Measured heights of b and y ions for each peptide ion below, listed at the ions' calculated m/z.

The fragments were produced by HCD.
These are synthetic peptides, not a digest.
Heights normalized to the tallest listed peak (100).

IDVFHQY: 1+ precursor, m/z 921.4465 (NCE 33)
229.118 14 b2
310.140 17 y2
328.187 38 b3
447.199 100 y3
475.255 8 b4
594.267 20 y4
612.314 67 b5
693.336 18 y5
740.373 49 b6
808.362 7 y6

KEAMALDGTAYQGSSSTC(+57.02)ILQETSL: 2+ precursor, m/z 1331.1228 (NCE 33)
132.102 7 y1
219.134 70 y2
258.145 27 b2
320.182 25 y3
329.182 36 b3
449.224 23 y4
460.222 37 b4
531.260 58 b5
577.283 49 y5
644.344 90 b6
690.367 30 y6
759.371 100 b7
816.392 14 b8
849.886 8 b17++
917.440 49 b9
988.477 57 b10
1151.561 52 y10
1279.599 25 b12
1423.652 9 b14

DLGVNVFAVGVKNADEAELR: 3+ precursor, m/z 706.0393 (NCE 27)
175.119 2 y1
229.118 33 b2
286.140 47 b3
288.203 7 y2
385.208 10 b4
488.283 3 y4
499.251 3 b5
523.267 4 y9++
598.320 4 b6
601.312 8 y11++
617.325 7 y5
650.846 9 y12++
686.365 13 y13++
732.352 4 y6
759.899 48 y14++
803.389 3 y7
809.433 19 y15++
866.455 89 y16++
915.989 15 y17++
917.432 9 y8
944.500 100 y18++
1045.527 7 y9
1144.596 2 y10
1201.617 11 y11
1300.686 4 y12
1371.723 3 y13
1518.791 2 y14

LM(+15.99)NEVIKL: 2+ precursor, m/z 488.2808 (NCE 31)
132.102 14 y1
260.197 100 y2
261.127 31 b2
373.281 27 y3
375.170 12 b3
431.739 13 y7++
472.349 11 y4
504.212 31 b4
601.392 8 y5
603.281 31 b5
715.435 53 y6
844.460 5 b7
862.470 45 y7

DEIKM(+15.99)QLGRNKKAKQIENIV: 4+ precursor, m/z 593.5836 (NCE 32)
118.086 58 y1
231.170 11 y2
245.077 32 b2
358.161 5 b3
486.601 2 b12+++
510.280 1 b13+++
544.282 2 b9++
595.665 10 b15+++
629.359 1 y16+++
633.359 21 b16+++
665.351 8 b11++
672.058 2 y17+++
676.374 21 b17+++
714.388 100 b18+++
715.398 36 y6
729.398 2 b12++
752.083 24 b19+++
752.767 20 y19+++
828.964 4 b14++
892.994 5 b15++
949.536 5 b16++
1014.057 1 b17++
1071.078 2 b18++